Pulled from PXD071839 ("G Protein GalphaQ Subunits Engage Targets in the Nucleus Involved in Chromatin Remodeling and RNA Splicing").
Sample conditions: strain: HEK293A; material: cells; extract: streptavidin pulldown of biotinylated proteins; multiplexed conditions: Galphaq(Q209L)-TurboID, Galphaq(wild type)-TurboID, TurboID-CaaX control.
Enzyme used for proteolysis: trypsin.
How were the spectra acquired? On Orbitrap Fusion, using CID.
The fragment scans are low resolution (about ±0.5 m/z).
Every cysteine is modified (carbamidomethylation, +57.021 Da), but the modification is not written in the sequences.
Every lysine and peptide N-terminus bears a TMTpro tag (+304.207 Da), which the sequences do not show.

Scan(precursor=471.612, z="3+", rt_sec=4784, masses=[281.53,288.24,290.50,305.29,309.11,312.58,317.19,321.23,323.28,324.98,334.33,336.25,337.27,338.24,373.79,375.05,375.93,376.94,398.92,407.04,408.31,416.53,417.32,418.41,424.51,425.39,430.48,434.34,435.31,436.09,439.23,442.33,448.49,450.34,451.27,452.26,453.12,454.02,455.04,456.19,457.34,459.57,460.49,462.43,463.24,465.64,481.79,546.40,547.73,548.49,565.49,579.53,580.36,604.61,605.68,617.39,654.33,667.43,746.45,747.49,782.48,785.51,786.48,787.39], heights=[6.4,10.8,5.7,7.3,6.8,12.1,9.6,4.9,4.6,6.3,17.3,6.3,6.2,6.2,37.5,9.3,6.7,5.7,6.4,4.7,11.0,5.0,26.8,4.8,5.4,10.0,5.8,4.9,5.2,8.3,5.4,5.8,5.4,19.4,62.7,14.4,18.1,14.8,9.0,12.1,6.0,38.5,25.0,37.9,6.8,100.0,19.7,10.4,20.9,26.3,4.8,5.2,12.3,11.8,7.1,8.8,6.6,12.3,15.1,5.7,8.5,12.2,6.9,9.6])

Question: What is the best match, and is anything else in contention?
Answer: LQAESEK, probability 85%; or IQAESEK, probability 15%
The sequence fits with Ile and with Leu.

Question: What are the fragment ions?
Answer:
  334.33 y3^2
  373.79 b4^2
  398.92 y4^2
  408.31 b5-H2O^2
  417.32 b5^2
  451.27 y1
  452.26 y1 isotope
  465.64 precursor-H2O^3
  481.79 b6^2
  546.40 b2
  580.36 y2
  617.39 b3
  667.43 y3
  746.45 b4
  747.49 b4 isotope

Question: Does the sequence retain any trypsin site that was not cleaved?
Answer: No.

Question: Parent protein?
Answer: Ankyrin repeat domain-containing protein 26 (ANKRD26, Q9UPS8), residues 1178 to 1184 (not unique: other genes encoding it, 3).

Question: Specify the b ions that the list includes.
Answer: b2, b3, b4, b5 and b6.